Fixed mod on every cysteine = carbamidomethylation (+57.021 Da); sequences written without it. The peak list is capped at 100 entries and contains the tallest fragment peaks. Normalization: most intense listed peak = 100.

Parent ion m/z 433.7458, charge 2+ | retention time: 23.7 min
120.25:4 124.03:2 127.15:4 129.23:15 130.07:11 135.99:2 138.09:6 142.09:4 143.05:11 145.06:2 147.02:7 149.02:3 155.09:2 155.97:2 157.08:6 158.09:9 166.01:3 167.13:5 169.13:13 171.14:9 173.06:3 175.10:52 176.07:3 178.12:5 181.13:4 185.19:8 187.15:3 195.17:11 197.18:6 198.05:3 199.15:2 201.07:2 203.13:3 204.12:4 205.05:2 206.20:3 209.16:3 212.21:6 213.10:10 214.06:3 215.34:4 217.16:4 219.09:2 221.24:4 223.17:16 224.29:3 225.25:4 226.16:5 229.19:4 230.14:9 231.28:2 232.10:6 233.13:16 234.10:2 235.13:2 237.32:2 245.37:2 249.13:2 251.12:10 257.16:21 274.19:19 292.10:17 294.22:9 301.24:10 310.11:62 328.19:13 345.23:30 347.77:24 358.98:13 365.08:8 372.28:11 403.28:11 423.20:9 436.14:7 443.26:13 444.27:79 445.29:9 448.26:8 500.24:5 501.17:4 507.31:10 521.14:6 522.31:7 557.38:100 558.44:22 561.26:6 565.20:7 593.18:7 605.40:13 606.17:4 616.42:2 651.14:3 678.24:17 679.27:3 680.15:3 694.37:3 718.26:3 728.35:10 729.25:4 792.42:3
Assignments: 145.06 -> a2, 155.09 -> b2-H2O, 157.08 -> y1-H2O, 158.09 -> y1-NH3, 173.06 -> b2, 175.10 -> y1, 257.16 -> y2-NH3, 274.19 -> y2, 292.10 -> b3-H2O, 310.11 -> b3, 328.19 -> y3-NH3, 345.23 -> y3, 347.77 -> y6 2+, 423.20 -> b4, 444.27 -> y4, 445.29 -> y4 13C, 522.31 -> b5, 557.38 -> y5, 558.44 -> y5 13C, 694.37 -> y6
Sequences that fit:
- DGHLVAVR [almost certain]
Mods: none; Theoretical neutral mass: 865.4770 Da; Precursor mass error: +0.1 ppm; Bonds covered: 6 of 7; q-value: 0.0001; Observed mass: 865.477 Da; Stretches of unproven order: D1-G2

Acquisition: organism=Mycolicibacterium smegmatis. Conditions of this sample: material: whole cells; medium: Middlebrook 7H9; time: mid-exponential phase (OD600 0.8); genotype: nagA deletion mutant. Protein cleavage by trypsin. Which instrument? Orbitrap Fusion. MS2 resolution: low (0.5 m/z tolerance).